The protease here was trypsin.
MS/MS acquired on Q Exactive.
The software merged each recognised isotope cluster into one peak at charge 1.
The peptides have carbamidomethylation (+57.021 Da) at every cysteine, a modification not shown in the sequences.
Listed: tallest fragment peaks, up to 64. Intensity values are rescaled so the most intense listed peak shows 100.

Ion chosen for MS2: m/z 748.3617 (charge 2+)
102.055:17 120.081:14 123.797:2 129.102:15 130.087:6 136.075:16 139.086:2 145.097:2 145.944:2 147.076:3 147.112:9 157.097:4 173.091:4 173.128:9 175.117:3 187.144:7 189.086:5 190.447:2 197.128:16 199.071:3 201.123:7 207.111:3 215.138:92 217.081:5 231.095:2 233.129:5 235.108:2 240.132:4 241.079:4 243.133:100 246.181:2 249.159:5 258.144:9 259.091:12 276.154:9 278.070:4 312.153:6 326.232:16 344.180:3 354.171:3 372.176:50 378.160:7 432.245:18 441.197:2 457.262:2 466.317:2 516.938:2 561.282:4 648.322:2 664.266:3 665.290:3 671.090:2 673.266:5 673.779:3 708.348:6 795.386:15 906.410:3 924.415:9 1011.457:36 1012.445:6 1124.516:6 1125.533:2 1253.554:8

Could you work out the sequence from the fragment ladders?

For the precursor at m/z 748.3617 in charge state 2+, the neutral mass is 1494.709 Da.

Stepping through the y ions from the C-terminus, beginning from water plus a proton (19.018):
y1 147.112: +128.094 = K
y2 276.154: +129.042 = E
y ion 432.245: +156.091 = a gap (could be R, or G + V, in either order)
y ion 561.282: +129.037 = E
y ion 708.348: +147.066 = F
y ion 795.386: +87.038 = S
y ion 924.415: +129.029 = E
y ion 1011.457: +87.042 = S
What remains between the final y ion and the whole peptide (MH+)? 484.26 = an open gap

b-ion series, N-terminus onward, starting at 1.007 (a proton):
b2 243.133: +242.126 = a gap (could be E + L/I, or K + N, in either order)
b3 372.176: +129.043 = E

Given the precursor mass, the b ion at 372.176 and the y ion at 1011.457 break bonds that are 113.09 apart: L/I

The steps fix {242.126}ELSESFE{156.091}EK, where a mass stands for residues that they leave open. L = Leu or Ile.

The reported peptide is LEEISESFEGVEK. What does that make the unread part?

The gap of 242.126 is LE, calculated 242.127.
The gap of 156.091 is GV, calculated 156.090.
The peptide's calculated mass is 1494.709 Da.

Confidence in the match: 0.99
Interpreted peaks:
- 243.133: b2+
- 215.138: a2+
- 372.176: b3+
- 1011.457: y9+
- 432.245: y4+
- 102.055: immonium E
- 795.386: y7+
- 129.102: y1-H2O+
- 120.081: immonium F
- 259.091: EE internal
- 276.154: y2+
- 147.112: y1+
- 924.415: y8+
- 173.128: IS-CO internal
- 258.144: y2-H2O+
- 201.123: IS internal
- 708.348: y6+
- 130.087: y1-NH3+
- 217.081: SE internal
- 189.086: SE-CO internal
- 157.097: GV internal
- 241.079: EE-H2O internal
- 561.282: y5+
- 199.071: SE-H2O internal
- 207.111: SF-CO internal
- 344.180: a3+
- 906.410: y8-H2O+
- 235.108: SF internal
- 231.095: EE-CO internal